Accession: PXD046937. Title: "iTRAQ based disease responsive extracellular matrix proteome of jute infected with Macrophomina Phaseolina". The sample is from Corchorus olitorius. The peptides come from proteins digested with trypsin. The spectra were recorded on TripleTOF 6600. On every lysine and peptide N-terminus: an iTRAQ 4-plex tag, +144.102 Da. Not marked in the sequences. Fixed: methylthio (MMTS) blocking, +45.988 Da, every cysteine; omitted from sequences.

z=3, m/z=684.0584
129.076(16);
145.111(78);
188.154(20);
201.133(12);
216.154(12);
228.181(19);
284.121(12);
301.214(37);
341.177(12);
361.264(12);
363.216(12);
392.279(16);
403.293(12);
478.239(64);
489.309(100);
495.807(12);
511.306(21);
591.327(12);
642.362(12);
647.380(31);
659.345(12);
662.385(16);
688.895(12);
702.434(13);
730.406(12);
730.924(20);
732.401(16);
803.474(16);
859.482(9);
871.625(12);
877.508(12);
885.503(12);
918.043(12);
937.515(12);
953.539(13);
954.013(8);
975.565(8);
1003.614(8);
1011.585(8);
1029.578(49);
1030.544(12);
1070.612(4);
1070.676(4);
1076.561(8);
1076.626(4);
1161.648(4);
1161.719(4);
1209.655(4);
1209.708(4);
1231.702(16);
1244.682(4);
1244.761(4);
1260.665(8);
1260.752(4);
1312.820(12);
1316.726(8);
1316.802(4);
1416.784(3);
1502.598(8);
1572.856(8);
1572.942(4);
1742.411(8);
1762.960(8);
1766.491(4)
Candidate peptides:
1) AFDLASKPEGVGTPTK	99%
Mods: only the fixed ones
Elemental formula: C84[13C]9H152N21[15N]3O27
Calculated mass: 2049.1472 Da
Error: +3.0 ppm
Bonds covered: 11 of 15
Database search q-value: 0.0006
Protein match: NAD(P)-binding domain-containing protein (COLO4_14783, A0A1R3JQZ3)
Protein positions: 225-240
Taxon: Corchorus olitorius
Measured neutral mass: 2049.153 Da
Residues whose order the peaks leave open: S6-K7, P8-E9, G10-V11, T15-K16
Matched peaks: whole tag (145.11), a1 (188.15), b1 (216.15), internal-PEG (284.12), b2 (363.22), y2 (392.28), b3 (478.24), y3 (489.31), b7^2 (511.31), b4 (591.33), y10-H2O^2 (642.36), y5 (647.38), b5 (662.39), y12^2 (730.41), b12^2 (730.92), y7 (803.47), y15^2 (918.04), b7-H2O (1003.61), y9-H2O (1011.59), y9 (1029.58), y13 (1572.94)